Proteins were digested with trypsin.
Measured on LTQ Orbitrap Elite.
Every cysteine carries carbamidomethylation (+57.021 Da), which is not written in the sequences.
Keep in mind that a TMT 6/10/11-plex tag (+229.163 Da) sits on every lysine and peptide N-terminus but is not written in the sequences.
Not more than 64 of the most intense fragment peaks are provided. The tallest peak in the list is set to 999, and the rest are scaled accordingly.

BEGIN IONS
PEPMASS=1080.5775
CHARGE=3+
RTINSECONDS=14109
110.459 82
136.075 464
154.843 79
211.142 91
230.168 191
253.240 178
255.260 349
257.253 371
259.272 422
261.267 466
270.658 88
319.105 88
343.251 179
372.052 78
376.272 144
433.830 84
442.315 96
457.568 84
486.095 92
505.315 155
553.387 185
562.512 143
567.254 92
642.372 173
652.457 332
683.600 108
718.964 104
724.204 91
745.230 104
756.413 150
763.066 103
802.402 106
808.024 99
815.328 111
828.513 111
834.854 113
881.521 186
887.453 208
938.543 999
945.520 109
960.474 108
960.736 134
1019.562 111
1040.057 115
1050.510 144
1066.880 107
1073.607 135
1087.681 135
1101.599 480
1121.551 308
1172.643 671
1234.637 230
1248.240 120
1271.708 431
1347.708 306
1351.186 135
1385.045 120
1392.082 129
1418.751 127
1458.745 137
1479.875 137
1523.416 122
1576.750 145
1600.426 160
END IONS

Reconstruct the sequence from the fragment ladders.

Precursor m/z 1080.5775, charge 3+, neutral mass 3238.711 Da.

From the C-terminus, the y series, with water plus one proton (19.018) as its origin:
y1 376.272: +357.254 = K(+229.16)
y2 505.315: +129.043 = E
y3 642.372: +137.057 = H
y4 756.413: +114.041 = N
y5 887.453: +131.040 = M
y6 1050.510: +163.057 = Y
y7 1121.551: +71.041 = A
y8 1234.637: +113.086 = L/I
y9 1347.708: +113.071 = L/I
y10 1418.751: +71.043 = A
Subtracting the last y ion from MH+: 1820.97 = a gap of unknown composition

With a proton (1.007) as the starting point, the b ladder from the N-terminus reads:
b1 343.251: +342.244 = L/I with the terminal +229.16
b3 553.387: +210.136 = a gap that fits L/I + P (order open)
b4 652.457: +99.070 = V
b6 881.521: +229.064 = a gap that fits D + N (order open)
b7 938.543: +57.022 = G
b8 1101.599: +163.056 = Y
b9 1172.643: +71.044 = A
b10 1271.708: +99.065 = V

Across the two ladders, b 1271.708 to the complement of y 1418.751: 550.27 = a gap of unknown composition

Partial sequence: L{210.136}V{229.064}GYAV{550.27}ALLAYMNHEK. L stands for leucine or isoleucine, which have the same mass.

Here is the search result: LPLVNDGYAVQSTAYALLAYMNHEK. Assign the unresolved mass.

210.136 Da is PL, whose residues add up to 210.137.
229.064 Da is ND, whose residues add up to 229.070.
550.27 Da is QSTAY, whose residues add up to 550.239.
The peptide's calculated mass is 3238.710 Da.

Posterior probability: 99%
Peak identities: 136.08 immonium Y, 211.14 int(PL), 230.17 cleaved tag, 343.25 b1, 376.27 y1, 505.32 y2, 553.39 b3, 642.37 y3, 652.46 b4, 756.41 y4, 881.52 b6, 887.45 y5, 938.54 b7, 1050.51 y6, 1073.61 a8, 1101.60 b8, 1121.55 y7, 1172.64 b9, 1234.64 y8, 1271.71 b10, 1347.71 y9, 1418.75 y10